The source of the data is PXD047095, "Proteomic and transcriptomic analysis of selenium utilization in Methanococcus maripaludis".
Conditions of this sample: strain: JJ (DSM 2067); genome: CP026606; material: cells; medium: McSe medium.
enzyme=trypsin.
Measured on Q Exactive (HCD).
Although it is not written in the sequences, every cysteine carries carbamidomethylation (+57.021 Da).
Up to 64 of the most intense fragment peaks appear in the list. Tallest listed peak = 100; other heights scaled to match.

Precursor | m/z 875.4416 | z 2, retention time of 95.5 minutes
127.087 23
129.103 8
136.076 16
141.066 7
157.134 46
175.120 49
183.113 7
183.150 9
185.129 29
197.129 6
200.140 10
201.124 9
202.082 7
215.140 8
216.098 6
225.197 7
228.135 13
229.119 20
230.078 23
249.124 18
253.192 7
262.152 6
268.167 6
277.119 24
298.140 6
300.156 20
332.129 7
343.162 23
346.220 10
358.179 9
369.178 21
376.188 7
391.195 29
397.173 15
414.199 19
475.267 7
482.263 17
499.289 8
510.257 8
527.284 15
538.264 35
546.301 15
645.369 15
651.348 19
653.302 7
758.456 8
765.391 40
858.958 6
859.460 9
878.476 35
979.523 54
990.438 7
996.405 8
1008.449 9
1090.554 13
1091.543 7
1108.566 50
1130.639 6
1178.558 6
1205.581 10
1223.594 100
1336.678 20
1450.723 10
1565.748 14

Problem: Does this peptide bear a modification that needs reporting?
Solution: No.

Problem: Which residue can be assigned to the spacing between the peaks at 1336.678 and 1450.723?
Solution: Difference 114.045, in line with asparagine (N) (residue mass 114.043).

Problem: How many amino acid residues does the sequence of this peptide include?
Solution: A total of 15 residues.

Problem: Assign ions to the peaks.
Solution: 175.120 y1, 391.195 y3, 538.264 y4, 651.348 y5, 765.391 y6, 878.476 y7, 979.523 y8, 1108.566 y9, 1223.594 y10, 1336.678 y11, 1450.723 y12, 1565.748 y13, 185.129 b2, 300.156 b3, 414.199 b4, 527.284 b5, 1090.554 y9-H2O, 1091.543 y9-NH3, 1205.581 y10-H2O, 397.173 b4-NH3, 510.257 b5-NH3, 157.134 a2, 499.289 a5, 197.129 int(TL-H2O), 200.140 int(NL-CO), 201.124 int(LD-CO), 202.082 int(DN-CO), 215.140 int(TL), 228.135 int(NL), 229.119 int(LD), 230.078 int(DN), 343.162 int(LDN)

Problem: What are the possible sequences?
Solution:
#1 ALDNLDETLNLFSER | very strong, 99%

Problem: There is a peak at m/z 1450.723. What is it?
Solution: That's y12 at m/z 1450.723, in other words the last 12 residues (NLDETLNLFSER), charge 1+.